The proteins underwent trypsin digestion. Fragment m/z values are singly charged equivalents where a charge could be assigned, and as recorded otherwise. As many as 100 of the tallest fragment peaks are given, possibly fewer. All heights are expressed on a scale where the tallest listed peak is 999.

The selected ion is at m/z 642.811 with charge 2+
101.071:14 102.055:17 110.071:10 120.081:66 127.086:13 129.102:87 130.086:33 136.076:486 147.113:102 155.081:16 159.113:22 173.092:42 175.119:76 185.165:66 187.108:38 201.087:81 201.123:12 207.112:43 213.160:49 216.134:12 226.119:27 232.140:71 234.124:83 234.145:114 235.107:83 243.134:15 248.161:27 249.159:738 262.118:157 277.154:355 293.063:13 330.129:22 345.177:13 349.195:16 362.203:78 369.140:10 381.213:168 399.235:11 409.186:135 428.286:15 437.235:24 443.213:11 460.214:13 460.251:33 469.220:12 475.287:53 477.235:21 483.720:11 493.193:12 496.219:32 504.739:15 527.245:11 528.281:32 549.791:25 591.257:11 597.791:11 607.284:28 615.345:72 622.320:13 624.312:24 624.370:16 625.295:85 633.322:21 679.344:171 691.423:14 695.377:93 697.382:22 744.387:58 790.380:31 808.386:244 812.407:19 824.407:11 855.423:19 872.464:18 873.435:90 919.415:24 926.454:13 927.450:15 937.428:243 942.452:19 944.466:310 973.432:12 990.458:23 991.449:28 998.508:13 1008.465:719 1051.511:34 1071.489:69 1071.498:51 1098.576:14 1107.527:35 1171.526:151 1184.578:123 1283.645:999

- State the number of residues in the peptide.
  Length: 11 residues.

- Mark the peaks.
  147.113 = y1 +K, 248.161 = y2 +T, 362.203 = y3 +N, 475.287 = y4 +L, 622.320 = y5 +M[Oxidation], 679.344 = y6 +G, 808.386 = y7 +E, 937.428 = y8 +E, 469.220 = y8(2+), 1008.465 = y9 +A, 504.739 = y9(2+), 1171.526 = y10 +Y, 277.154 = b2 +LY, 477.235 = b4 +AE, 129.102 = y1-H2O, 130.086 = y1-NH3, 345.177 = y3-NH3, 615.345 = y6-CH4SO, 744.387 = y7-CH4SO, 790.380 = y7-H2O, 873.435 = y8-CH4SO, 919.415 = y8-H2O, 460.214 = y8-H2O(2+), 944.466 = y9-CH4SO, 990.458 = y9-H2O, 496.219 = y9-NH3(2+), 1107.527 = y10-CH4SO, 249.159 = a2, 173.092 = internal AE-CO, 201.087 = internal AE, 207.112 = internal YA-CO, 235.107 = internal YA, 330.129 = internal AEE, 493.193 = internal YAEE, 102.055 = E immonium, 136.076 = Y immonium

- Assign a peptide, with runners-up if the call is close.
  1. LYAEEGM[Oxidation]LNTK | 0.99

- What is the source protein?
  Guanine nucleotide-binding protein-like 3 homolog (LOC104236425, A0A1U7XNX2, Nicotiana sylvestris), residues 535 to 545 (other genes whose proteins hold it: 1).